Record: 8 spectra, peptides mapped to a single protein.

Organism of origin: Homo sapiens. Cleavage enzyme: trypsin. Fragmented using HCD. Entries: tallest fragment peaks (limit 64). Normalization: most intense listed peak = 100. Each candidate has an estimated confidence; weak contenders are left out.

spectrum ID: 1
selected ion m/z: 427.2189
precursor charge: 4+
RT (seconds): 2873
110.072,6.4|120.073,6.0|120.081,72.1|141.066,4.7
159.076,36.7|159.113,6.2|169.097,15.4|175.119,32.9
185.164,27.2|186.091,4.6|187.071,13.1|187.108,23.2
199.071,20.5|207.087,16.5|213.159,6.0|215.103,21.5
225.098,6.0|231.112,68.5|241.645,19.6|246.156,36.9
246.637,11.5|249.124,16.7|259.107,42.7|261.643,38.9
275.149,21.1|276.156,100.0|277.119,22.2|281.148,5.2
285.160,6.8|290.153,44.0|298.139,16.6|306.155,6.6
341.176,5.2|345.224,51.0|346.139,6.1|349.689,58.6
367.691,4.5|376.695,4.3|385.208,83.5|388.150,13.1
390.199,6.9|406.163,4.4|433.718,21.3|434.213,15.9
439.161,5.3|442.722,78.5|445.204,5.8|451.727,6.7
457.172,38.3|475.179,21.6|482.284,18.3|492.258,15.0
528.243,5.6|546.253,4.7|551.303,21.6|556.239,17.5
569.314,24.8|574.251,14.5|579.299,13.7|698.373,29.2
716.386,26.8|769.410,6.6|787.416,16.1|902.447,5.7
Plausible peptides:
  EFESVLVDAFSHVAR 99%
What each peak is: {"110.07": "immonium H", "120.08": "immonium F", "159.08": "DA-CO internal", "159.11": "SV-CO internal", "169.10": "SV-H2O internal", "175.12": "y1", "185.16": "VL-CO internal", "187.07": "DA internal", "187.11": "SV internal", "207.09": "SH-H2O internal", "213.16": "VL internal", "215.10": "VD internal", "225.10": "SH internal", "241.65": "y4++", "246.16": "y2", "249.12": "a2", "259.11": "b2-H2O", "276.16": "y5-H2O++", "277.12": "b2", "285.16": "y5++", "345.22": "y3", "349.69": "y6-H2O++", "385.21": "y7-H2O++", "388.15": "b3-H2O", "406.16": "b3", "442.72": "y8-H2O++", "451.73": "y8++", "475.18": "b4-H2O", "482.28": "y4", "492.26": "y9-H2O++", "551.30": "y5-H2O", "569.31": "y5", "574.25": "b5-H2O", "698.37": "y6-H2O", "716.39": "y6", "769.41": "y7-H2O", "787.42": "y7", "902.45": "y8"}

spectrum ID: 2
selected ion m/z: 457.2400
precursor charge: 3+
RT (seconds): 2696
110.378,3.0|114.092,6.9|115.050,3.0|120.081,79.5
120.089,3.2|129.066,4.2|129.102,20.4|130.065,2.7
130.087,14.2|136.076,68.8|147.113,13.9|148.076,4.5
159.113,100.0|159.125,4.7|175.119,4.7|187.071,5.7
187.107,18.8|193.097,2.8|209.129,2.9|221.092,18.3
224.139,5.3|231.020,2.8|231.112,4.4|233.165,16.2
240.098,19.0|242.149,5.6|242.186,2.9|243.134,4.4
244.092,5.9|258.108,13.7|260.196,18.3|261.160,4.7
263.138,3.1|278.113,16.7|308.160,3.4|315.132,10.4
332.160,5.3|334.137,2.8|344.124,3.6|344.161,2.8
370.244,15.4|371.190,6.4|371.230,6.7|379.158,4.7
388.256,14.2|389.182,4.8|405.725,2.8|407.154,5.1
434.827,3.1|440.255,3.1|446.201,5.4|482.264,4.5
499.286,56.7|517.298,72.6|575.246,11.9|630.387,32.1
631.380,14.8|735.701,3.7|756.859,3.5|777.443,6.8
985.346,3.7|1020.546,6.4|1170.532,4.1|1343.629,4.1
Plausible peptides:
  SVYGGEFIQ[Deamidated]QLK 90%
What each peak is: {"115.05": "GG internal", "120.08": "immonium F", "129.10": "y1-H2O", "130.09": "y1-NH3", "136.08": "immonium Y", "147.11": "y1", "159.11": "a2", "187.07": "GE internal", "187.11": "b2", "193.10": "YG-CO internal", "221.09": "YG internal", "233.17": "FI-CO internal", "242.15": "QL internal", "242.19": "y2-H2O", "243.13": "IQ[Deamidated] internal", "244.09": "GGE internal", "258.11": "Q[Deamidated]Q internal", "260.20": "y2", "261.16": "FI internal", "263.14": "VY internal", "278.11": "YGG internal", "332.16": "b3-H2O", "334.14": "GEF internal", "370.24": "y3-H2O", "371.19": "IQ[Deamidated]Q internal", "371.23": "y3-NH3", "388.26": "y3", "389.18": "b4-H2O", "407.15": "YGGE internal", "446.20": "b5-H2O", "482.26": "y8++", "499.29": "y4-H2O", "517.30": "y4", "575.25": "b6-H2O", "630.39": "y5", "777.44": "y6", "1020.55": "y9"}

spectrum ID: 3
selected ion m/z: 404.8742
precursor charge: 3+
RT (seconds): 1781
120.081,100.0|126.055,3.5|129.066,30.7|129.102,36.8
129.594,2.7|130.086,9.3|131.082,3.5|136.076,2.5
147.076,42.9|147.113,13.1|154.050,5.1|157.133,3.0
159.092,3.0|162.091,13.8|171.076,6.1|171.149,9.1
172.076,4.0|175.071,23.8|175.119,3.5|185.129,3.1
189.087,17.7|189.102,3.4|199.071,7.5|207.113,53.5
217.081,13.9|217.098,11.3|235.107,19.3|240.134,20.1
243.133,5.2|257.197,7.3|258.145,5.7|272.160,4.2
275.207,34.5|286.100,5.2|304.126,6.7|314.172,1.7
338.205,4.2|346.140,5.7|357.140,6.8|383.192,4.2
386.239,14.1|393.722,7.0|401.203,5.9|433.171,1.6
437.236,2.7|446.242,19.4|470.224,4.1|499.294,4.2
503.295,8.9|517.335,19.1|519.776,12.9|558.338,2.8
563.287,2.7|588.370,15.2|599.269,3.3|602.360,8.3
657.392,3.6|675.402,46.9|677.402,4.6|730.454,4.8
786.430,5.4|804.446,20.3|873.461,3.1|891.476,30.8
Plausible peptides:
  SSFSESALEKK 99%
What each peak is: {"120.08": "immonium F", "129.10": "y1-H2O", "129.59": "y2-NH3++", "130.09": "y1-NH3", "147.08": "a2", "147.11": "y1", "157.13": "AL-CO internal", "175.07": "b2", "185.13": "AL internal", "189.09": "SE-CO internal", "199.07": "SE-H2O internal", "207.11": "SF-CO internal", "217.08": "SE internal", "217.10": "SF-H2O internal", "235.11": "SF internal", "240.13": "EK-H2O internal", "243.13": "LE internal", "257.20": "y2-H2O", "258.15": "EK internal", "272.16": "SAL internal", "275.21": "y2", "304.13": "b3-H2O", "314.17": "ALE internal", "338.21": "y6++", "386.24": "y3-H2O", "393.72": "y7-H2O++", "401.20": "ESAL internal", "437.24": "y8-H2O++", "446.24": "y8++", "517.34": "y4", "519.78": "y9++", "563.29": "y10++", "588.37": "y5", "657.39": "y6-H2O", "675.40": "y6", "786.43": "y7-H2O", "804.45": "y7", "873.46": "y8-H2O", "891.48": "y8"}

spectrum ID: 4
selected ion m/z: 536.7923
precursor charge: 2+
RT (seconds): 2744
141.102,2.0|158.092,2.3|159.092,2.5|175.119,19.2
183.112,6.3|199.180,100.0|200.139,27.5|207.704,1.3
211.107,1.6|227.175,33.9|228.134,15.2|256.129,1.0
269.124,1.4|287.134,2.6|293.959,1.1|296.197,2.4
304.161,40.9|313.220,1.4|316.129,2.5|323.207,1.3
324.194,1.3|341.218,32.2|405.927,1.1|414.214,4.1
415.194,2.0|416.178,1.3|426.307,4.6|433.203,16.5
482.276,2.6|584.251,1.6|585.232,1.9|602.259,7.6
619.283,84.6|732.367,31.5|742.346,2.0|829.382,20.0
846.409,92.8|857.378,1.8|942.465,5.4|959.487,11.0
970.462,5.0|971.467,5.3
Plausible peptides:
  LLNIWQ[Deamidated]ER 99%
What each peak is: {"158.09": "y1-NH3", "159.09": "immonium W", "175.12": "y1", "199.18": "a2", "200.14": "LN-CO internal", "227.18": "b2", "228.13": "LN internal", "287.13": "y2-NH3", "304.16": "y2", "313.22": "a3", "316.13": "WQ[Deamidated] internal", "323.21": "b3-H2O", "324.19": "b3-NH3", "341.22": "b3", "414.21": "NIW internal", "415.19": "y3-H2O", "416.18": "y3-NH3", "433.20": "y3", "602.26": "y4-NH3", "619.28": "y4", "732.37": "y5", "829.38": "y6-NH3", "846.41": "y6", "942.47": "y7-NH3", "959.49": "y7"}

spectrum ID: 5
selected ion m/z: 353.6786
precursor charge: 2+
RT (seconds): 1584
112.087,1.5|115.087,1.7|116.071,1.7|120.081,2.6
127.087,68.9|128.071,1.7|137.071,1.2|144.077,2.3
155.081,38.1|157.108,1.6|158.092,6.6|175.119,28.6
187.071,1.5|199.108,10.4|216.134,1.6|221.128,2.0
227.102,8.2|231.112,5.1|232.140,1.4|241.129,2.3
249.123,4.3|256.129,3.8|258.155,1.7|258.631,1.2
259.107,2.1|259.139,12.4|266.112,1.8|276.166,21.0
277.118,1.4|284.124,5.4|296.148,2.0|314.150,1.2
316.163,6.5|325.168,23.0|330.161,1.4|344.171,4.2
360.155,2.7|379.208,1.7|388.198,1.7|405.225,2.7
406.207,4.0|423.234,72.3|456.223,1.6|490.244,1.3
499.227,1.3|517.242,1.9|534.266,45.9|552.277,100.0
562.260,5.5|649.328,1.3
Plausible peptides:
  GPEFTR 98%
What each peak is: {"112.09": "immonium R-NH3", "120.08": "immonium F", "127.09": "a2", "137.07": "b2-H2O", "155.08": "b2", "157.11": "y1-H2O", "158.09": "y1-NH3", "175.12": "y1", "199.11": "PE-CO internal", "221.13": "FT-CO internal", "227.10": "PE internal", "231.11": "FT-H2O internal", "249.12": "FT internal", "256.13": "a3", "258.16": "y2-H2O", "259.11": "EF-H2O internal", "259.14": "y2-NH3", "266.11": "b3-H2O", "276.17": "y2", "277.12": "EF internal", "284.12": "b3", "316.16": "y5-H2O++", "325.17": "y5++", "405.23": "y3-H2O", "406.21": "y3-NH3", "423.23": "y3", "534.27": "y4-H2O", "552.28": "y4", "649.33": "y5"}

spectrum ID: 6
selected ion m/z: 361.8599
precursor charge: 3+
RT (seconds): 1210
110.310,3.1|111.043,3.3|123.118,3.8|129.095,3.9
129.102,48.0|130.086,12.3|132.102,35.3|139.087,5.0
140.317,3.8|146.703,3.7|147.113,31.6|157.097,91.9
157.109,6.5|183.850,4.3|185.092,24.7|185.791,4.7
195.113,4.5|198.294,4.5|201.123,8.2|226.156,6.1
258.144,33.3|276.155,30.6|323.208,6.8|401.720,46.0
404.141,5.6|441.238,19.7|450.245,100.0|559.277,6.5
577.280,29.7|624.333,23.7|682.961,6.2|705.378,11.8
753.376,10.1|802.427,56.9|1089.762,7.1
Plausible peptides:
  SPPPKATEEK 99%
What each peak is: {"129.10": "y1-H2O", "130.09": "y1-NH3", "147.11": "y1", "157.10": "a2", "185.09": "b2", "195.11": "PP internal", "226.16": "PK internal", "258.14": "y2-H2O", "276.16": "y2", "323.21": "PPK internal", "401.72": "y7++", "441.24": "y8-H2O++", "450.25": "y8++", "559.28": "y5-H2O", "577.28": "y5", "624.33": "PPKATE internal", "705.38": "y6", "802.43": "y7"}

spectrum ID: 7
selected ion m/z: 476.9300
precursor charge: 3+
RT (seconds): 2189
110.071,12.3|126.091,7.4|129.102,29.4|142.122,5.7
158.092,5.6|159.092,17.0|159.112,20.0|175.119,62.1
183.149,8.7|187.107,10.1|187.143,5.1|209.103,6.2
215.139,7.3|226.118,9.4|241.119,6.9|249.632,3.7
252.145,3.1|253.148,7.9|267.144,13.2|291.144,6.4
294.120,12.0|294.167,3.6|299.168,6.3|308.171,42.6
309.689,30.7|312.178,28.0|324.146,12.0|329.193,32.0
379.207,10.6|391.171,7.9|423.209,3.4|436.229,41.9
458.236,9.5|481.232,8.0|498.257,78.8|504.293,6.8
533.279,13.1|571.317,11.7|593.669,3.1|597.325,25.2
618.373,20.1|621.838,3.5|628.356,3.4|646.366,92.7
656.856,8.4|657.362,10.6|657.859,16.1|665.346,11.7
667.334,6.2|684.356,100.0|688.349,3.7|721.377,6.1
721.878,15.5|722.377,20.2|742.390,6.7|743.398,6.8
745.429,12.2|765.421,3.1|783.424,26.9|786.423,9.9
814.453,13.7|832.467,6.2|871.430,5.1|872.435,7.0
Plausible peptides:
  [Acetyl]-KHAGPIVSVWHR 90%
What each peak is: {"110.07": "immonium H", "158.09": "y1-NH3", "159.09": "immonium W", "159.11": "VS-CO internal", "175.12": "y1", "187.11": "VS internal", "209.10": "HA internal", "226.12": "AGP internal", "241.12": "y3-NH3++", "249.63": "y3++", "267.14": "b5++", "291.14": "b2-NH3", "294.17": "y2-H2O", "299.17": "y4++", "308.17": "b2", "312.18": "y2", "324.15": "WH internal", "379.21": "b3", "436.23": "b4", "481.23": "y3-NH3", "498.26": "y3", "533.28": "b5", "597.33": "y4", "618.37": "a6", "628.36": "b6-H2O", "646.37": "b6", "667.33": "y5-NH3", "684.36": "y5", "745.43": "b7", "765.42": "y6-H2O", "783.42": "y6", "814.45": "b8-H2O", "832.47": "b8"}

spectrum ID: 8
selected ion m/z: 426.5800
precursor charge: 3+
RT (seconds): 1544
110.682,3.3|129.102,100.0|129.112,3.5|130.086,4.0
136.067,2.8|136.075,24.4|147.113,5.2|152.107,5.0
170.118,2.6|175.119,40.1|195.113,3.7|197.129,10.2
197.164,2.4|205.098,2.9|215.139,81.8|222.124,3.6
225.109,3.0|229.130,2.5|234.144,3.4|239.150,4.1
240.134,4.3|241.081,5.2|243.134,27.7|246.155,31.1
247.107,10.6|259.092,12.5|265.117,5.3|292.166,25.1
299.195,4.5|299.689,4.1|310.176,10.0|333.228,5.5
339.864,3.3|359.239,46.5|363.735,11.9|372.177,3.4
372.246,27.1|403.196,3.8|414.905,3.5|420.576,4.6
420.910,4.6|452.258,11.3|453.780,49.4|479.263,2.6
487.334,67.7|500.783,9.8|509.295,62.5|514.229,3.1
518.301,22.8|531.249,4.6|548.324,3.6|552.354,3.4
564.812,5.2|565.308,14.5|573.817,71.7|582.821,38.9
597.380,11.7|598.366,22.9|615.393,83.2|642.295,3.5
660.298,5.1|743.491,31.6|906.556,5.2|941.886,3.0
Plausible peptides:
  LEEYKQKLAR 99%
What each peak is: {"129.11": "immonium R", "136.08": "immonium Y", "175.12": "y1", "215.14": "a2", "229.13": "y2-NH3", "241.08": "EE-H2O internal", "243.13": "b2", "246.16": "y2", "259.09": "EE internal", "292.17": "YK internal", "299.69": "y5-NH3++", "359.24": "y3", "363.74": "y6-NH3++", "372.18": "b3", "372.25": "y6++", "420.58": "precursor-H2O+++", "420.91": "precursor-H2O+++ 13C", "453.78": "y7++", "487.33": "y4", "509.30": "y8-H2O++", "518.30": "y8++", "573.82": "y9-H2O++", "582.82": "y9++", "598.37": "y5-NH3", "615.39": "y5", "743.49": "y6", "906.56": "y7"}

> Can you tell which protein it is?
Regulation of nuclear pre-mRNA domain-containing protein 1B (RPRD1B, Q9NQG5).

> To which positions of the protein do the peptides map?
SSFSESALEKK (2-12), KHAGPIVSVWHR (35-46), GPEFTR (74-79), EFESVLVDAFSHVAR (80-94), LLNIWQER (107-114), SVYGGEFIQQLK (115-126), SPPPKATEEK (134-143), LEEYKQKLAR (276-285).

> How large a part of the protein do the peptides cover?
The peptides cover 84 of the 326 residues, i.e. 26%.